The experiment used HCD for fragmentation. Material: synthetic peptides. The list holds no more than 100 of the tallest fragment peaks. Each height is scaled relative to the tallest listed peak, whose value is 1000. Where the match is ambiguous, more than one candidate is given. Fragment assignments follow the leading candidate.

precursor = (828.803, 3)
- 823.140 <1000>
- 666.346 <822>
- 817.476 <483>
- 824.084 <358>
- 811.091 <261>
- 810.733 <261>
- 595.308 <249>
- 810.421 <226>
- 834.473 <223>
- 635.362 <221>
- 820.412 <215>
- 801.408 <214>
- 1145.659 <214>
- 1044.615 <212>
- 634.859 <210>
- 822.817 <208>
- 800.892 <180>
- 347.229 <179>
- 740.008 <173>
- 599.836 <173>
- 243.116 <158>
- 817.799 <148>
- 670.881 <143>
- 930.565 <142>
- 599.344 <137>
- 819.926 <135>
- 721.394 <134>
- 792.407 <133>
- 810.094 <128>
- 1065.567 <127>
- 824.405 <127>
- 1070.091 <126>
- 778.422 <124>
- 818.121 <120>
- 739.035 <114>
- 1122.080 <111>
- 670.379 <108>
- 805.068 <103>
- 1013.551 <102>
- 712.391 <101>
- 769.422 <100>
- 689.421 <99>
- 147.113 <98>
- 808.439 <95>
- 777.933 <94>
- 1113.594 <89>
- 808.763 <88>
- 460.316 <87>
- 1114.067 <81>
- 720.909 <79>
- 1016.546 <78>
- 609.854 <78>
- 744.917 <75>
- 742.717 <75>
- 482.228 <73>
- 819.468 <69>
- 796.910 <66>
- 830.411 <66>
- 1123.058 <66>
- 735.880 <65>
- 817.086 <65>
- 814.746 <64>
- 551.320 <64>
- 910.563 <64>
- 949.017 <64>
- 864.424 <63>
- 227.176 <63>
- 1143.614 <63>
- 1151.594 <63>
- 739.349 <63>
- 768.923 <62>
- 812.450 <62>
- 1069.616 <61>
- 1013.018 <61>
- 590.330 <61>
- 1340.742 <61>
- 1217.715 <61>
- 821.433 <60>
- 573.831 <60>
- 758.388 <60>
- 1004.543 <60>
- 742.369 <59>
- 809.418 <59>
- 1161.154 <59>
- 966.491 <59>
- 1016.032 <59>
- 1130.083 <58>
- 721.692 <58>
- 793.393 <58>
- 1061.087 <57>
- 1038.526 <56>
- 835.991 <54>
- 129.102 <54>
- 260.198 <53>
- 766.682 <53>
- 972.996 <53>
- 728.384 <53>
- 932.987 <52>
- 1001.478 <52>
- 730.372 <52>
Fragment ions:
  147.113 y1 +K
  260.198 y2 +L
  347.229 y3 +S
  460.316 y4 +L
  689.421 y6 +TQ
  817.476 y7 +Q
  930.565 y8 +I
  1044.615 y9 +N
  1145.659 y10 +T
  227.176 b2 +LL
  910.563 b8
  599.344 b11++ +SAE
  634.859 b12++ +A
  670.379 b13++ +A
  720.909 b14++ +T
  777.933 b15++ +N
  834.473 b16++ +I
  949.017 b18++ +QT
  129.102 y1-H2O
  599.836 y11-H2O++
  635.362 y12-H2O++
  590.330 b11-H2O++
  712.391 b14-NH3++
  768.923 b15-H2O++
  769.422 b15-NH3++
  1004.543 b19-NH3++
  1061.087 b20-NH3++
  1161.154 b22-NH3++
  823.140 prec-NH3+++
  670.881 b13++ M+1
Top hit: LLALKEELSAEAATNIQTQLSLK - 99%
Formula: C109H190N28O37; Theoretical neutral mass: 2483.3847 Da; Explained intensity: 37%; Bonds covered: 14 of 22